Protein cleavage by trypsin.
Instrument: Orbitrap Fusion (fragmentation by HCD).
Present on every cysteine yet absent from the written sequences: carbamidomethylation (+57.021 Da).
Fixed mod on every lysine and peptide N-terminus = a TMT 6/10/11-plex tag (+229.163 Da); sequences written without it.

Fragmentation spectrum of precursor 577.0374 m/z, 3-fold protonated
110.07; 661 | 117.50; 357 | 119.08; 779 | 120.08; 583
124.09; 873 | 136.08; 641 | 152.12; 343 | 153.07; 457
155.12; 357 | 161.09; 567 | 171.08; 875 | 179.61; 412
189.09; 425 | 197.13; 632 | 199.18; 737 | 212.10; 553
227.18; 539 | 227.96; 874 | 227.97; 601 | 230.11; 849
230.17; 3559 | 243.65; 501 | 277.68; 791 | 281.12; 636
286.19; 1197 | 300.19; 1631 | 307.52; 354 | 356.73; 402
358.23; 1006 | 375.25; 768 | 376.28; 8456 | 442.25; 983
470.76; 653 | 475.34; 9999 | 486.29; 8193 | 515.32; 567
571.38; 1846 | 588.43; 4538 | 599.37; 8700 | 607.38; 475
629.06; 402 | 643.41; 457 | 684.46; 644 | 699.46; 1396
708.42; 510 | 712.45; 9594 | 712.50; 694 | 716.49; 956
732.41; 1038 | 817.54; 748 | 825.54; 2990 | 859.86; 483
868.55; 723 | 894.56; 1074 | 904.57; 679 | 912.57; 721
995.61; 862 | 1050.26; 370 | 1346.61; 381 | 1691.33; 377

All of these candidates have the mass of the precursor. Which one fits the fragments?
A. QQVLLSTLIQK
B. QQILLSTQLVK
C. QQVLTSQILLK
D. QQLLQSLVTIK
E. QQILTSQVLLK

Candidate B. In terms of matched b and y ions, the counts are 3 for A, 12 for B, 3 for C, 5 for D and 5 for E.

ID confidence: 99%
Assigned peaks: [(161.09, "int(ST-CO)"), (171.08, "int(ST-H2O)"), (189.09, "int(ST)"), (199.18, "int(IL-CO)"), (212.10, "int(TQ-H2O)"), (227.18, "int(IL)"), (230.11, "int(TQ)"), (230.17, "cleaved tag"), (358.23, "b1"), (376.28, "y1"), (475.34, "y2"), (486.29, "b2"), (571.38, "a3"), (588.43, "y3"), (599.37, "b3"), (684.46, "a4"), (699.46, "y4-NH3"), (712.45, "b4"), (716.49, "y4"), (817.54, "y5"), (825.54, "b5"), (894.56, "b6-H2O"), (904.57, "y6"), (912.57, "b6"), (995.61, "b7-H2O")]